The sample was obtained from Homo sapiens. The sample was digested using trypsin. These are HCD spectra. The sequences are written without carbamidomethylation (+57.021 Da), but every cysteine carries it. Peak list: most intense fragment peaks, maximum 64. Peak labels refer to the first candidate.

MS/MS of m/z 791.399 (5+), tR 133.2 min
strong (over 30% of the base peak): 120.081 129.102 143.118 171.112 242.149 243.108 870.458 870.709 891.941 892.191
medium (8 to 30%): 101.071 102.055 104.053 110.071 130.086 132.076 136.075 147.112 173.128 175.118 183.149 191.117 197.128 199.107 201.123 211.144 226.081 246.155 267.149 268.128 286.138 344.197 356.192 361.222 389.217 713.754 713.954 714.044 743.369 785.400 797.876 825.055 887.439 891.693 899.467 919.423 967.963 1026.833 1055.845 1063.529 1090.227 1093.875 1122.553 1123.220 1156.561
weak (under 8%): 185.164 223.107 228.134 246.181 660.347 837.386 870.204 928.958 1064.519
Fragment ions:
- y1 +K, 147.112
- y2 +V, 246.181
- y26+++, 1026.833
- y27+++ +S, 1055.845
- y29+++ +SI, 1122.553
- b2 +GI, 171.112
- b3 +A, 242.149
- b4 +F, 389.217
- y1-H2O, 129.102
- y1-NH3, 130.086
- b21-H2O++, 1156.561
- a2, 143.118
- a4, 361.222
- internal PTS-H2O, 268.128
- internal PTS, 286.138
- immonium Q, 101.071
- immonium E, 102.055
- immonium H, 110.071
- immonium F, 120.081
- immonium Y, 136.075
What it could be:
* GIAFPTSISVNNCVCHFSPLKSDQDYILKEGDLVK isolated at M+1 (probable, 85%)
* another sequence or form (unlikely, 15%)
Mods: only the fixed ones
Calculated monoisotopic mass: 3950.9547 Da
Species: Homo sapiens
Precursor neutral mass: 3951.959 Da (M+1 peak)